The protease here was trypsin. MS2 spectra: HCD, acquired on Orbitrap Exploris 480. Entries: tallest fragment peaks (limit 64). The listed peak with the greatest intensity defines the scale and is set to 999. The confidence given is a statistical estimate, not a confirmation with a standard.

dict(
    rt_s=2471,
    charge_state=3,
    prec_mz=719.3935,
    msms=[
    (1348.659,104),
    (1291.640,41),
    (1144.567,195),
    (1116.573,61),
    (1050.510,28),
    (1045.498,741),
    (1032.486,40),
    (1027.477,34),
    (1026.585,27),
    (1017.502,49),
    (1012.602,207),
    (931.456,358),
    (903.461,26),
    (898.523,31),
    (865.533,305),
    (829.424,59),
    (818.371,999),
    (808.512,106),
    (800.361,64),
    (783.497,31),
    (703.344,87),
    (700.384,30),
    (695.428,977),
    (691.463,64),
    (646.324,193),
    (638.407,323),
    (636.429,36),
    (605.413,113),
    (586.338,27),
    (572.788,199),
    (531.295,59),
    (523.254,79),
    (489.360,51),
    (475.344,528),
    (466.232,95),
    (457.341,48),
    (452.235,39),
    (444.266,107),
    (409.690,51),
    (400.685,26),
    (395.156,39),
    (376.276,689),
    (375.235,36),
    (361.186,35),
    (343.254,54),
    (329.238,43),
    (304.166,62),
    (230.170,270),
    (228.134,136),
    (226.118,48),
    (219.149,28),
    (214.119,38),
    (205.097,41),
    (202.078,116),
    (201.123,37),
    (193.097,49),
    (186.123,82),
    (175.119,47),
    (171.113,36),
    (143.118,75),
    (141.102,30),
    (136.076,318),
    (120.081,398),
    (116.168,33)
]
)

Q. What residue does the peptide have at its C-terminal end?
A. K, lysine.

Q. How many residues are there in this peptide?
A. Residue count: 16.

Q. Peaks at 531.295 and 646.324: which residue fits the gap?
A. Subtraction gives 115.029, which matches the residue mass of asparagine (N) with deamidation (115.027).

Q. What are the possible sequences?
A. [+229.1629]-VDSN[+0.9840]GDINVFGIGYVK[+229.1629]
Probability correct: 99%

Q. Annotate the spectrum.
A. 376.28 [y1], 475.34 [y2], 638.41 [y3], 695.43 [y4], 808.51 [y5], 865.53 [y6], 1012.60 [y7], 329.24 [b1], 444.27 [b2], 531.30 [b3], 646.32 [b4], 703.34 [b5], 818.37 [b6], 931.46 [b7], 1045.50 [b8], 1144.57 [b9], 1291.64 [b10], 1348.66 [b11], 800.36 [b6-H2O], 903.46 [a7], 1017.50 [a8], 1116.57 [a9], 143.12 [int(GI-CO)], 171.11 [int(GI)], 186.12 [int(NV-CO)], 205.10 [int(FG)], 214.12 [int(NV)], 228.13 [int(IN)], 304.17 [int(VFG)], 361.19 [int(NVF)], 120.08 [imm F], 136.08 [imm Y], 230.17 [cleaved tag]

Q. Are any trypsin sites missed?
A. No.